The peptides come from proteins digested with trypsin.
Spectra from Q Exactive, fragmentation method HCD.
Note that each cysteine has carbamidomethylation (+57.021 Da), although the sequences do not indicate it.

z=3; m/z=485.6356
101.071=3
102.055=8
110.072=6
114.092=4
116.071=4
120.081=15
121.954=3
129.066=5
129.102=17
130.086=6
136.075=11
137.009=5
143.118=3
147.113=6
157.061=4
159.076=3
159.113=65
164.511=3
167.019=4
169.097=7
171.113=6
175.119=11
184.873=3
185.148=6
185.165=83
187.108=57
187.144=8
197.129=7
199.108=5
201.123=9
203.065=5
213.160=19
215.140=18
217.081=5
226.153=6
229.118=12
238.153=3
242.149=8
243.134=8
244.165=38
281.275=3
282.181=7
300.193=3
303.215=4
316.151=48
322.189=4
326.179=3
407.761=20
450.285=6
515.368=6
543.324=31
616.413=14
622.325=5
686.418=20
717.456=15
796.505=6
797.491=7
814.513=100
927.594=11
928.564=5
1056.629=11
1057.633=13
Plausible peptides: {"LVSVELPTTIVRK": 0.99}
Modifications: none
Calculated monoisotopic mass: 1453.8868 Da
Precursor mass error: -1.3 ppm
Intensity explained: 48%
Cleavages seen: 10 of 12
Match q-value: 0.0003
Precursor neutral mass: 1453.885 Da
Stretches of unproven order: L1-V2, I10-V11
Assignments: 147.113 is y1, 303.215 is y2, 515.368 is y4, 616.413 is y5, 717.456 is y6, 814.513 is y7, 407.761 is y7(2+), 927.594 is y8, 1056.629 is y9, 213.160 is b2, 300.193 is b3, 129.102 is y1-H2O, 130.086 is y1-NH3, 796.505 is y7-H2O, 797.491 is y7-NH3, 282.181 is b3-H2O, 185.165 is a2, 316.151 is int. SVE, 102.055 is immonium E, 1057.633 is y9 isotope